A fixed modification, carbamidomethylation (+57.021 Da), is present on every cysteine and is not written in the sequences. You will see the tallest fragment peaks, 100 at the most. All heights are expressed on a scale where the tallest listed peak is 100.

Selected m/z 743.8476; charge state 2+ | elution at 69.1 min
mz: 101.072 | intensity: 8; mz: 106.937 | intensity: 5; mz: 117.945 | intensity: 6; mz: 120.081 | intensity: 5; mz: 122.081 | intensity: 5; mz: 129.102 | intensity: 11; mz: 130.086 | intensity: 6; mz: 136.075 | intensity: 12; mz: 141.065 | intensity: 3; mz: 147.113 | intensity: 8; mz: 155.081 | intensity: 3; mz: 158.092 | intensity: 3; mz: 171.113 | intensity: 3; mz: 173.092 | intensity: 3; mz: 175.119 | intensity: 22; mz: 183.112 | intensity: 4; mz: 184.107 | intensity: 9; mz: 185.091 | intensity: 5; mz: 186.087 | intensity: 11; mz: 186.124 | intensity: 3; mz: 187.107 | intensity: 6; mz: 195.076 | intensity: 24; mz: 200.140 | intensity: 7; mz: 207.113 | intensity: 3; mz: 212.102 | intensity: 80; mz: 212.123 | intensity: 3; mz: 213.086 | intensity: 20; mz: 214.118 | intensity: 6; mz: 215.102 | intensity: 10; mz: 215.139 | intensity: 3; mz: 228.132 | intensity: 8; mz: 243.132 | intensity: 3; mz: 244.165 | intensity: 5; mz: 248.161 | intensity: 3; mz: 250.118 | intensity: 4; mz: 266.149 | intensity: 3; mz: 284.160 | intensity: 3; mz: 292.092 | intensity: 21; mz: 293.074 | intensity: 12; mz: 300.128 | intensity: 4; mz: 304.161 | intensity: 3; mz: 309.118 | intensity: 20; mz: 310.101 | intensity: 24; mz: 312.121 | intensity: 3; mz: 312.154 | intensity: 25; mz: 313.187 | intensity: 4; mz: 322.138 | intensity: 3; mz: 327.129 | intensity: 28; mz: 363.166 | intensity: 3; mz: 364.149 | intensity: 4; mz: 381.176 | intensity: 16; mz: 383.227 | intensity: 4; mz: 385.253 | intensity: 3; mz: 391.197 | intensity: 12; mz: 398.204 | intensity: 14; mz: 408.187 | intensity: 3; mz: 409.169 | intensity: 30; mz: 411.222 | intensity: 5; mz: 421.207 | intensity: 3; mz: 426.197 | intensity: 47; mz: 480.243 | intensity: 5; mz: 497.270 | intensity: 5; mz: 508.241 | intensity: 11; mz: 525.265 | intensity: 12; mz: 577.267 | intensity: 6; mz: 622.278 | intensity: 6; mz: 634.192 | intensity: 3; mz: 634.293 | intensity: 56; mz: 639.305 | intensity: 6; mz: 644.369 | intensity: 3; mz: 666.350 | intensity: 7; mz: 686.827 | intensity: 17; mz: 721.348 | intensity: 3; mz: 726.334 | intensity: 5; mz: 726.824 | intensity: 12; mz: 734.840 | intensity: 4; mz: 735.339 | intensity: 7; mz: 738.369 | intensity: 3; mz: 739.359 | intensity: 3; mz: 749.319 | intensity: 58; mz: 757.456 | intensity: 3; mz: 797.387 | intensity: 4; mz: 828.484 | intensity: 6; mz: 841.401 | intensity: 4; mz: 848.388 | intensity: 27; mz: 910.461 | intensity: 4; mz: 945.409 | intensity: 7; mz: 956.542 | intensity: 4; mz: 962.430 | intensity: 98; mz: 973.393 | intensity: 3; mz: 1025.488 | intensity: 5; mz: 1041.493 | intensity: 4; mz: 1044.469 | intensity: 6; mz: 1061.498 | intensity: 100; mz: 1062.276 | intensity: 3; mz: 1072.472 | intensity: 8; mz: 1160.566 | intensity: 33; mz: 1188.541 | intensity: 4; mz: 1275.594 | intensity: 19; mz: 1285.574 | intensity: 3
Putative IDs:
1. NPDVVNVDGWSER (prob. 99%)
Elemental formula: C63H95N19O23 | Matched intensity: 74% | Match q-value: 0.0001 | Protein match: Clathrin adaptor alpha/beta/gamma-adaptin appendage Ig-like subdomain domain-containing protein (AXG93_4102s1020, A0A176VW45) | Protein positions: 236-248 | Protein's organism: Marchantia polymorpha | Order taken from the database: none
Fragment annotation: y1 at 175.119, y2 at 304.161, y3 at 391.197, y4 at 577.267, y5 at 634.293, y6 at 749.319, y7 at 848.388, y8 at 962.430, y9 at 1061.498, y10 at 1160.566, y11 at 1275.594, y12++ at 686.827, b2 at 212.102, b3 at 327.129, b4 at 426.197, b5 at 525.265, b6 at 639.305, b7 at 738.369, y1-NH3 at 158.092, y8-NH3 at 945.409, y9-NH3 at 1044.469, b2-NH3 at 195.076, b3-H2O at 309.118, b3-NH3 at 310.101, b4-H2O at 408.187, b4-NH3 at 409.169, b5-NH3 at 508.241, b6-NH3 at 622.278, b7-NH3 at 721.348, a2 at 184.107, a4 at 398.204, a5 at 497.270, parent-H2O++ at 734.840, parent-NH3++ at 735.339, PD-CO internal at 185.091, VN-CO internal at 186.124, DV-CO internal at 187.107, PD internal at 213.086, VN internal at 214.118, DV internal at 215.102, PDV internal at 312.154, VVN internal at 313.187, PDVV internal at 411.222

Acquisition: This sample is of Marchantia polymorpha origin. Recorded for this sample: run type: fraction series; material: thallus with rhizoids; pooled conditions: Tak-1, Tak-2, Mpfer-1, Mpmri-1; extract: strong cation exchange fractionation; fraction: SCX fraction 5. Digestion: trypsin. MS instrument: Q Exactive Plus | fragmentation: HCD.